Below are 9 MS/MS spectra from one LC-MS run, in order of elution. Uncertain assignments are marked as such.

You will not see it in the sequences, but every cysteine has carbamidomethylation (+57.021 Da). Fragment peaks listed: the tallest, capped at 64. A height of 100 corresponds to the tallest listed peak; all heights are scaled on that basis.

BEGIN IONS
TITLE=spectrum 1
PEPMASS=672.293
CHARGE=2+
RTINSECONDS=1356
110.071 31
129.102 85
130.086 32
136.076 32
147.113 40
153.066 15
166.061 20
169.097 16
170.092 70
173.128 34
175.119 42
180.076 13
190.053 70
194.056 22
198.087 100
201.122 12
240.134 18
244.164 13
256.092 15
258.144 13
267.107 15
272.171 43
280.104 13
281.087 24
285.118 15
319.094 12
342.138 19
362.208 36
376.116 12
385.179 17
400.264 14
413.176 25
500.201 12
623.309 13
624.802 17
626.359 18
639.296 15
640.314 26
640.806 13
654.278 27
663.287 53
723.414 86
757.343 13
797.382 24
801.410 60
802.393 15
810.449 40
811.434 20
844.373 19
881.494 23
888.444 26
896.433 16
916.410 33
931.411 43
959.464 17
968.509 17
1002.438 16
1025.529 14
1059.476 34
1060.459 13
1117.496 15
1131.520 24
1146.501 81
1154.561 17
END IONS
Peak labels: 175.119 y1; 757.343 y7; 844.373 y8; 931.411 y9; 1002.438 y10; 1059.476 y11; 1146.501 y12; 198.087 b2; 285.118 b3; 342.138 b4; 413.176 b5; 500.201 b6; 180.076 b2-H2O; 267.107 b3-H2O; 170.092 a2; 385.179 a5; 663.287 p-H2O++
Top hit: QS[Dehydrated]SGASSSSFSSSR - probable, 85%; something else - outside chance, 15%
Modified residues: dehydration on S2
Theoretical neutral mass: 1342.5749 Da
Backbone bonds with an ion: 7 of 13
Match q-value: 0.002
Source protein: ATP-dependent RNA helicase DDX3X (DDX3X, O00571)
Species: Homo sapiens

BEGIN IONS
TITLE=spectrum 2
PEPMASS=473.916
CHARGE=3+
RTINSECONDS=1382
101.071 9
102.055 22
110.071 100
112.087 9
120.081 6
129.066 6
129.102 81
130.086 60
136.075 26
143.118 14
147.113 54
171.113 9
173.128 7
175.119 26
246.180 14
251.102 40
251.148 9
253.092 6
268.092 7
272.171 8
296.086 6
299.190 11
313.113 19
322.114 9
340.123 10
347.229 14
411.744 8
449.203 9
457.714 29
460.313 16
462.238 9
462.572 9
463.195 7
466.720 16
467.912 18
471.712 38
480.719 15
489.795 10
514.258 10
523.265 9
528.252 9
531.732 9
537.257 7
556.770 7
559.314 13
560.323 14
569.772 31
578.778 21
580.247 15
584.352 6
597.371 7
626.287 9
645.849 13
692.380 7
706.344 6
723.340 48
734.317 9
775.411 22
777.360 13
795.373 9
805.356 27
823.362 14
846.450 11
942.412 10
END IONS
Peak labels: 147.113 y1; 246.180 y2; 347.229 y3; 460.313 y4; 597.371 y5; 299.190 y5++; 411.744 y8++; 489.795 y9++; 645.849 y12++; 823.362 b8; 480.719 b9++; 537.257 b10++; 129.102 y1-H2O; 130.086 y1-NH3; 296.086 b3-H2O; 580.247 b5-H2O; 734.317 b7-H2O; 805.356 b8-H2O; 942.412 b9-H2O; 471.712 b9-H2O++; 528.252 b10-H2O++; 578.778 b11-H2O++; 102.055 a1; 795.373 a8; 467.912 p-H2O+++; 129.066 internal GA; 251.148 internal HL; 313.113 internal D[Dehydrated]SQ; 101.071 immonium Q; 110.071 immonium H; 112.087 immonium R-NH3
Top hit: ED[Dehydrated]SQRPGAHLTVK - favoured, 65%; EDS[Dehydrated]QRPGAHLTVK - outside chance, 20%; something else - outside chance, 15%

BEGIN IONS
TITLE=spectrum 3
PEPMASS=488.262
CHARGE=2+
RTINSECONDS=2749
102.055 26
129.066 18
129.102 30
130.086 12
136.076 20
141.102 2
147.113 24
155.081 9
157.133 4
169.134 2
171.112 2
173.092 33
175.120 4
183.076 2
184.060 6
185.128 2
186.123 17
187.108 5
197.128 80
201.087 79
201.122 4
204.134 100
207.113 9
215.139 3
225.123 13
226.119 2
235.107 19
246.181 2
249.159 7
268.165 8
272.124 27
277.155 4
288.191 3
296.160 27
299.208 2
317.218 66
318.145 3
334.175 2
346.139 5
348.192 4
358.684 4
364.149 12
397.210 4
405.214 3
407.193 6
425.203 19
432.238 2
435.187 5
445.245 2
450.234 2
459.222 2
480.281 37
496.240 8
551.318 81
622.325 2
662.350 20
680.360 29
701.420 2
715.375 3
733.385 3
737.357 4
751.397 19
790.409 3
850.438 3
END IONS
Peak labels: -
Top hit: unassigned

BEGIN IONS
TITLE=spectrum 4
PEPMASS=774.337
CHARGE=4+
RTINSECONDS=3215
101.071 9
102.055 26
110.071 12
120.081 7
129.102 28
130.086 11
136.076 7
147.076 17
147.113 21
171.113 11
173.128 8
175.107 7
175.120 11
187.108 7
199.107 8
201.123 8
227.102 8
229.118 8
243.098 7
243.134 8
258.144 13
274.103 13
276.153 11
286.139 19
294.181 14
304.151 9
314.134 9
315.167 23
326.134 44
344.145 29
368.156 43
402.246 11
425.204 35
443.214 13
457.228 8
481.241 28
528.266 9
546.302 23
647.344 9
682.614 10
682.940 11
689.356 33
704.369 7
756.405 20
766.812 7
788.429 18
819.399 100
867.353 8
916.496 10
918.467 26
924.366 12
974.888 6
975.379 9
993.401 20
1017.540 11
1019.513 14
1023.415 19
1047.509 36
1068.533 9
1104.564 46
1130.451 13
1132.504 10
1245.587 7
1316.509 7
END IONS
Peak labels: 147.113 y1; 276.153 y2; 993.401 y8; 1130.451 y9; 766.812 y12++; 924.366 y15++; 974.888 y16++; 1023.415 y17++; 682.614 y17+++; 546.302 b4; 647.344 b5; 704.369 b6; 819.399 b7; 918.467 b8; 1047.509 b9; 129.102 y1-H2O; 130.086 y1-NH3; 258.144 y2-H2O; 975.379 y8-H2O; 1019.513 a9; 274.103 internal TGD; 314.134 internal PTD; 326.134 internal DVE-H2O; 344.145 internal DVE; 102.055 immonium E; 110.071 immonium H; 120.081 immonium F
Top hit: REFITGDVEPTDAESEWHSENEEEEK selected as M+2 - secure, 99%
Modified residues: none
Theoretical neutral mass: 3091.3167 Da
Backbone bonds with an ion: 13 of 25
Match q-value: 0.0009
Source protein: Nucleosome assembly protein 1-like 4 (NAP1L4, Q99733)
Species: Homo sapiens

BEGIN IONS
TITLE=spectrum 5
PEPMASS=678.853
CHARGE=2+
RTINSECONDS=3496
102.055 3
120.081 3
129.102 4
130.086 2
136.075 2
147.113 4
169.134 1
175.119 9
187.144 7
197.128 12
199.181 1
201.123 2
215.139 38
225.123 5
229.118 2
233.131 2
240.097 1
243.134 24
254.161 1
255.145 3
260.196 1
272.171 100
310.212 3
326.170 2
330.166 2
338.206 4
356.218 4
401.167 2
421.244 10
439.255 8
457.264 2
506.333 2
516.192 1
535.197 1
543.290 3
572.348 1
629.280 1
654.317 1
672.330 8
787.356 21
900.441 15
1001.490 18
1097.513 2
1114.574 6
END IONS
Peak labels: 175.119 y1; 272.171 y2; 543.290 y4; 672.330 y5; 787.356 y6; 900.441 y7; 1001.490 y8; 1114.574 y9; 243.134 b2; 356.218 b3; 457.264 b4; 254.161 y2-H2O; 255.145 y2-NH3; 654.317 y5-H2O; 225.123 b2-H2O; 338.206 b3-H2O; 439.255 b4-H2O; 102.055 a1; 215.139 a2; 201.123 internal LD-CO; 229.118 internal LD; 330.166 internal TLD; 401.167 internal DEK[Formyl]; 516.192 internal DEK[Formyl]D
Top hit: ELLTLDEK[Formyl]DPR - probable, 90%
Modified residues: formylation on K8
Theoretical neutral mass: 1355.6933 Da
Backbone bonds with an ion: 8 of 10
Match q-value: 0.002
Source protein: Small ribosomal subunit protein uS4 (RPS9, P46781)
Species: Homo sapiens

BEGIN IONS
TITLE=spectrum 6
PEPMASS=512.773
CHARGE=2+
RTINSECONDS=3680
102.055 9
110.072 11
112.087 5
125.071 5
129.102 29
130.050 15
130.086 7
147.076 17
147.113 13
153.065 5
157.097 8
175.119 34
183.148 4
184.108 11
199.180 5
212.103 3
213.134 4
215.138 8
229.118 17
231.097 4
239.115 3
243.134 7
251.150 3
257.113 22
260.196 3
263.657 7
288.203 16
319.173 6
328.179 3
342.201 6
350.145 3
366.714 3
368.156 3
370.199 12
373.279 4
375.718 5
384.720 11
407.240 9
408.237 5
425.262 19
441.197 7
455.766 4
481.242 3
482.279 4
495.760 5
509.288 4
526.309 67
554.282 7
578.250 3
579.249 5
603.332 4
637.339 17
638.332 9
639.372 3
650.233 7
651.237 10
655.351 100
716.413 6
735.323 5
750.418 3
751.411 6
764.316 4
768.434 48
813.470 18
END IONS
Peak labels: 175.119 y1; 288.203 y2; 425.262 y3; 526.309 y4; 263.657 y4++; 655.351 y5; 328.179 y5++; 768.434 y6; 384.720 y6++; 257.113 b2; 370.199 b3; 408.237 y3-NH3; 509.288 y4-NH3; 637.339 y5-H2O; 319.173 y5-H2O++; 750.418 y6-H2O; 751.411 y6-NH3; 375.718 y6-H2O++; 229.118 a2; 342.201 a3; 215.138 internal LE-CO; 231.097 internal ET; 239.115 internal TH; 243.134 internal LE; 251.150 internal HL; 350.145 internal ETH-H2O; 368.156 internal ETH; 481.242 internal LETH; 102.055 immonium E; 110.072 immonium H; 112.087 immonium R-NH3
Top hit: [Formyl]-DILETHLR - probable, 90%
Modified residues: formylation on the N-terminus
Theoretical neutral mass: 1023.5349 Da
Backbone bonds with an ion: 6 of 7
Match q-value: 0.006
Source protein: DNA-dependent protein kinase catalytic subunit (PRKDC, P78527)
Species: Homo sapiens

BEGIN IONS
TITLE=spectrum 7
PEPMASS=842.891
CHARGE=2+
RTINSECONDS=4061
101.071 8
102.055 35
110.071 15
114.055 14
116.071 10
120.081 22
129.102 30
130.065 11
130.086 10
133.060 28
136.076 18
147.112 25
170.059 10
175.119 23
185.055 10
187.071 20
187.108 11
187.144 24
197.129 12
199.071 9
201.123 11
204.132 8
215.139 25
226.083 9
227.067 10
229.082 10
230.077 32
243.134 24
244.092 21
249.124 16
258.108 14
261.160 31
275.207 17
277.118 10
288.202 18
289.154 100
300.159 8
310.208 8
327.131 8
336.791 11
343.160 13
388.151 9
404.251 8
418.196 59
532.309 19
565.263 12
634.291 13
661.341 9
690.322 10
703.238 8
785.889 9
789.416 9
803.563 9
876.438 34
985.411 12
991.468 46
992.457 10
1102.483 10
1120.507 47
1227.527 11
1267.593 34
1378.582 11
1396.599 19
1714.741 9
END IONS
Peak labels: 147.112 y1; 275.207 y2; 404.251 y3; 532.309 y4; 661.341 y5; 789.416 y6; 876.438 y7; 991.468 y8; 1120.507 y9; 1267.593 y10; 634.291 y10++; 1396.599 y11; 289.154 b2; 418.196 b3; 565.263 b4; 129.102 y1-H2O; 130.086 y1-NH3; 1102.483 y9-H2O; 261.160 a2; 215.139 internal IE-CO; 243.134 internal IE; 249.124 internal EF-CO; 258.108 internal QE; 277.118 internal EF; 101.071 immonium Q; 102.055 immonium E; 120.081 immonium F
Top hit: [Formyl]-FIEFEDSQEQEKK - probable, 85%; something else - outside chance, 15%
Modified residues: formylation on the N-terminus
Theoretical neutral mass: 1683.7628 Da
Backbone bonds with an ion: 11 of 12
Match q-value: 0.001
Source protein: C-Jun-amino-terminal kinase-interacting protein 4 (SPAG9, O60271)
Species: Homo sapiens

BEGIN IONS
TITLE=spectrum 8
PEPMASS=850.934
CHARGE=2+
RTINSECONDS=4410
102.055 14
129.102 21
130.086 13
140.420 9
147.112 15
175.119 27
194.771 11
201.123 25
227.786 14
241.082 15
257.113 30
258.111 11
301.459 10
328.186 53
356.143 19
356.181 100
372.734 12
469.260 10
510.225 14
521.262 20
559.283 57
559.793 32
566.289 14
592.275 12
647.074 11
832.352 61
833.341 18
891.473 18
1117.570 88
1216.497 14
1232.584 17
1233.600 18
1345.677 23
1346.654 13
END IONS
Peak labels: 147.112 y1; 521.262 y5; 891.473 y8; 1117.570 y10; 559.283 y10++; 1232.584 y11; 1345.677 y12; 257.113 b2; 356.181 b3; 469.260 b4; 129.102 y1-H2O; 130.086 y1-NH3; 201.123 y2-NH3; 566.289 b5-H2O; 328.186 a3; 356.143 internal PEE; 102.055 immonium E
Top hit: [Formyl]-IDVLDPEELKSESAK - probable, 85%; something else - outside chance, 15%
Modified residues: formylation on the N-terminus
Theoretical neutral mass: 1699.8516 Da
Backbone bonds with an ion: 7 of 14
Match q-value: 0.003
Source protein: Protein PBDC1 (PBDC1, Q9BVG4)
Species: Homo sapiens

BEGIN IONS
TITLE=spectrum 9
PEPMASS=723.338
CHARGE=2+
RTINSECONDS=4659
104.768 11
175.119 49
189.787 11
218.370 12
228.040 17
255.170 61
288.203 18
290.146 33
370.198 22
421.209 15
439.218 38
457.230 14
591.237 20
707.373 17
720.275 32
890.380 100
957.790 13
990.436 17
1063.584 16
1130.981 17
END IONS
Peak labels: 175.119 y1; 290.146 y2; 591.237 y5; 720.275 y6; 890.380 y8; 255.170 b2; 370.198 b3; 457.230 b4; 439.218 b4-H2O
Top hit: [Formyl]-ILDSVGIEADDDR - probable, 90%
Modified residues: formylation on the N-terminus
Theoretical neutral mass: 1444.6682 Da
Backbone bonds with an ion: 8 of 12
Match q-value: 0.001
Source protein: Large ribosomal subunit protein P2 (RPLP2, P05387)
Species: Homo sapiens

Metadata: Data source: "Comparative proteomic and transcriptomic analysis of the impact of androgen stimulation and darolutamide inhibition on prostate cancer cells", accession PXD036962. The sample under study is from Homo sapiens. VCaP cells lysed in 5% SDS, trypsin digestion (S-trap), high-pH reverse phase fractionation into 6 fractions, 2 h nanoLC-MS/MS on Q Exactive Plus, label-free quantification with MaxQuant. Sample conditions: strain: VCaP; material: prostate cancer cell line. Protein cleavage by trypsin. Fragment spectra were generated by HCD and measured on Q Exactive Plus.